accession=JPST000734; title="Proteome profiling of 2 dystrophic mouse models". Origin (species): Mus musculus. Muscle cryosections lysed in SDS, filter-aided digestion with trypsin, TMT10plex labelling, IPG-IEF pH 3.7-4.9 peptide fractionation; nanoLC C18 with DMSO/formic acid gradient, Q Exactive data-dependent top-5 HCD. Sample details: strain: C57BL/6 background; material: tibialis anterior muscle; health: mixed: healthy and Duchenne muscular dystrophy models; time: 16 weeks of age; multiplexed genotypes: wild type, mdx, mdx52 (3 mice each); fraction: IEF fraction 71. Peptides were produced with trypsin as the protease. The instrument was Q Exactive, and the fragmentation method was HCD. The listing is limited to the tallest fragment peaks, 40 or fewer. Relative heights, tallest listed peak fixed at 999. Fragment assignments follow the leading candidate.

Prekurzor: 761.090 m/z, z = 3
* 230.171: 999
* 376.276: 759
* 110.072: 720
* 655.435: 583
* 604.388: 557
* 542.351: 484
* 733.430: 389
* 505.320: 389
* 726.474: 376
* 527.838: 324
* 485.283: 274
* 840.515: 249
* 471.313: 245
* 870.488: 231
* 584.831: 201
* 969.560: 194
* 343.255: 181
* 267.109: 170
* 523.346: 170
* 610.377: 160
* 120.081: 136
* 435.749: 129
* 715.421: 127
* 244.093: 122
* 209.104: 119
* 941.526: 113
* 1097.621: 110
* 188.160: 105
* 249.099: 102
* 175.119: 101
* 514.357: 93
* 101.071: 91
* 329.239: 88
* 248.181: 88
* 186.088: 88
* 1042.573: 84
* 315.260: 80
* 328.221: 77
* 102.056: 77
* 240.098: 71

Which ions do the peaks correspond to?
- 101.071: immonium Q
- 102.056: immonium E
- 110.072: immonium H
- 186.088: AN internal
- 209.104: AH internal
- 230.171: tag ion
- 244.093: NE internal
- 249.099: HE-H2O internal
- 267.109: HE internal
- 315.260: a1
- 343.255: b1
- 376.276: y1
- 435.749: y5++
- 471.313: b2
- 505.320: y2
- 514.357: a3
- 542.351: b3
- 604.388: y3
- 655.435: b4
- 715.421: y4-H2O
- 726.474: b5
- 733.430: y4
- 840.515: b6
- 870.488: y5
- 941.526: y6
- 969.560: b7
- 1042.573: y7
- 1097.621: b8

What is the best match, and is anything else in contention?
(+229.16)-LQALANEQAATAHEVEK(+229.16)
Match confidence: near certain, 99%
Lower-ranked matches: none

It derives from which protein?
Kinectin 1 (Ktn1, F8VQC7), residues 657 to 673.

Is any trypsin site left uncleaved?
None.